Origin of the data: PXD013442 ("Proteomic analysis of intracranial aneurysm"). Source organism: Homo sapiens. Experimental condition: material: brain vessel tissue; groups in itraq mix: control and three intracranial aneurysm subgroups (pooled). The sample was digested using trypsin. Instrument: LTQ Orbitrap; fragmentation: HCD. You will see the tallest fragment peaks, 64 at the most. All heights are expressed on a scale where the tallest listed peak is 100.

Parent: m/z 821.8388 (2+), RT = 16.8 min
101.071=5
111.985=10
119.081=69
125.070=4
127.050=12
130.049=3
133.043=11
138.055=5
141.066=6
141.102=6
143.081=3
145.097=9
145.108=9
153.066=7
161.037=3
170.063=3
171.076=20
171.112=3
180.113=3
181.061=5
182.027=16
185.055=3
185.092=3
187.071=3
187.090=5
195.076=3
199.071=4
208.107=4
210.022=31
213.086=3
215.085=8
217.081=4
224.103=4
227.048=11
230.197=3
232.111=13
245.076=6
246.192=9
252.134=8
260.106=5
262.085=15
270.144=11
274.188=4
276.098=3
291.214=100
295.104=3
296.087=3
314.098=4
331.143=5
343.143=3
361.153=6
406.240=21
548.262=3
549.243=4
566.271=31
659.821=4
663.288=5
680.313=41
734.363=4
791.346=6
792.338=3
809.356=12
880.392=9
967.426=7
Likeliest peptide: TC[+57.0215]VADESAENC[+57.0215]DK[+144.1021] [confident, 99%]
Mods: carbamidomethylation on C2, carbamidomethylation on C11 and an iTRAQ 4-plex tag on K13; Formula: C60[13C]3H103N18[15N]O28S2; Monoisotopic mass: 1641.6732 Da; From protein: Albumin (ALB, P02768); Position in protein: 76-88; Species: Homo sapiens; Precursor neutral mass: 1641.663 Da
Explained peaks: C(cam) immonium 133.043 | cleaved tag 145.108 | int VA 171.112 | int AD 187.071 | int ES-H2O 199.071 | int ES 217.081 | int C[+57.0215]V-CO 232.111 | int DE 245.076 | int C[+57.0215]V 260.106 | b2+ 262.085 | y1-NH3+ 274.188 | y1+ 291.214 | int C[+57.0215]VA 331.143 | b3-H2O+ 343.143 | b3+ 361.153 | y2+ 406.240 | y3-H2O+ 548.262 | y3-NH3+ 549.243 | y3+ 566.271 | y4-NH3+ 663.288 | y4+ 680.313 | y5-H2O+ 791.346 | y5+ 809.356 | y6+ 880.392 | y7+ 967.426